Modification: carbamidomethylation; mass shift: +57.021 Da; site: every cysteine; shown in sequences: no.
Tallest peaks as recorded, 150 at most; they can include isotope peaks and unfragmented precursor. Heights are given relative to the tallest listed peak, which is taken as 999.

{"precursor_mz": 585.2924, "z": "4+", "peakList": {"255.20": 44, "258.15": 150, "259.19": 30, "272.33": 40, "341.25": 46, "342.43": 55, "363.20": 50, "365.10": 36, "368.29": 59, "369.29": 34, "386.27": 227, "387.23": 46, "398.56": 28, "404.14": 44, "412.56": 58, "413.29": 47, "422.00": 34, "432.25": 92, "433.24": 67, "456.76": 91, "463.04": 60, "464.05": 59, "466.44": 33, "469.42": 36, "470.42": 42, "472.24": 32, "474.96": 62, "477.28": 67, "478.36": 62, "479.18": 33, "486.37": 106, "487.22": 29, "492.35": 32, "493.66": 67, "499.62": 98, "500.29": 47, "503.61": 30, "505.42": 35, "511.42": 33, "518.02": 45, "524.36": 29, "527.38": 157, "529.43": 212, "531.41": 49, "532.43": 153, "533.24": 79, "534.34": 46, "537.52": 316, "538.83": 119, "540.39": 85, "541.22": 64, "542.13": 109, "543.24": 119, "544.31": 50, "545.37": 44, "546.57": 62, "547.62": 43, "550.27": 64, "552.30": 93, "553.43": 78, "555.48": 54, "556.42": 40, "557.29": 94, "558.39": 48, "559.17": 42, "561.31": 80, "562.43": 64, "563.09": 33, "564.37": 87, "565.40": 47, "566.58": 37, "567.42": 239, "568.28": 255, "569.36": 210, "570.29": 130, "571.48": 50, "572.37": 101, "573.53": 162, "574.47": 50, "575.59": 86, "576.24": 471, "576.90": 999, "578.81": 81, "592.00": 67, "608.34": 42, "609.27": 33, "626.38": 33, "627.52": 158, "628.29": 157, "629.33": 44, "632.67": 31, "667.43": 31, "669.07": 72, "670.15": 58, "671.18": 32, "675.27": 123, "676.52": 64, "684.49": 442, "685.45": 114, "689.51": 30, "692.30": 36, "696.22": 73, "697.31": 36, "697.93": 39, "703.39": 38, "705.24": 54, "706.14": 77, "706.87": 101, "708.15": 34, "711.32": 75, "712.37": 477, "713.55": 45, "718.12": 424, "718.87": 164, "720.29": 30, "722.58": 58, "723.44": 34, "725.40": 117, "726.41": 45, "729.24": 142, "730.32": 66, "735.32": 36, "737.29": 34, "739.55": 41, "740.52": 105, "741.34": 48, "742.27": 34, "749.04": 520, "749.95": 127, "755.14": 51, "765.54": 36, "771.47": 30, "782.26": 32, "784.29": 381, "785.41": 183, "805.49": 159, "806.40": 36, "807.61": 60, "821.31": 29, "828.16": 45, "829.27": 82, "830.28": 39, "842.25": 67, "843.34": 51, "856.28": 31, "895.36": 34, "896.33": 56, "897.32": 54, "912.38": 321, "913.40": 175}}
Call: DAEKSPTIENAEEAKPAPESPK
Assignment confidence: 99%
Monoisotopic mass: 2337.1336 Da; Matched intensity: 22%; Backbone bonds with an ion: 9 of 21
Labelled peaks: y5 at 557.29 | y7 at 725.40 | y10²⁺ at 527.38 | y12²⁺ at 627.52 | y13²⁺ at 684.49 | y13³⁺ at 456.76 | y14²⁺ at 749.04 | y15²⁺ at 805.49 | y15³⁺ at 537.52 | y20³⁺ at 718.12 | b7 at 729.24 | b9²⁺ at 486.37 | b10²⁺ at 543.24 | b11²⁺ at 578.81 | y19³⁺ or y13-H2O²⁺ at 675.27 | y7 M+1 at 726.41 | b7 M+1 at 730.32

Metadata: Source organism: Magallana gigas. Sample conditions: material: gill mitochondria; extract: phosphoprotein-enriched mitochondrial proteins. The peptides result from digestion with trypsin. The fragment scans are low resolution (about ±0.5 m/z).